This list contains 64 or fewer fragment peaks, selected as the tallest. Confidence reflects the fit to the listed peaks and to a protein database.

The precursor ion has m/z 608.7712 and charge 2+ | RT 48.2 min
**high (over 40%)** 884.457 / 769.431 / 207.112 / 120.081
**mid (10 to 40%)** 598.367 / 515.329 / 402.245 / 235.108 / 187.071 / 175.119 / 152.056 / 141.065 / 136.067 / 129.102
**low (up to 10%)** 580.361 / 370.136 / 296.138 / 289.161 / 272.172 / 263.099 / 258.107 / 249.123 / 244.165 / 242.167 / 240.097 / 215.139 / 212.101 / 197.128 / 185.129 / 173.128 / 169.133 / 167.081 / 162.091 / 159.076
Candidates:
1) SFDGNT[Phospho]LLNR (99%)
Mods: phosphorylation on T6; Formula: C48H78N15O20P; Monoisotopic mass: 1215.5285 Da; Explained intensity: 60%; Protein match: Tyrosine-protein phosphatase non-receptor type 12 (PTPN12, Q05209); Location: 449-458; Organism: Homo sapiens
Peak assignments:
120.081 imm F
175.119 y1
207.112 a2
235.108 b2
289.161 y2
402.245 y3
515.329 y4
598.367 y5-H3PO4
769.431 y7-H3PO4
884.457 y8-H3PO4

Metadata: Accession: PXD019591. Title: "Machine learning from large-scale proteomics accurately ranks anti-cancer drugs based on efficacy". Species of origin: Homo sapiens. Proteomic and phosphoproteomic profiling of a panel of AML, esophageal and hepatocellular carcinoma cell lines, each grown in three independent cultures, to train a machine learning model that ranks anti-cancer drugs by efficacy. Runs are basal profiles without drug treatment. Sample details: material: cancer cell line. Protein digestion was performed with trypsin. Mass spectrometer: Q Exactive Plus.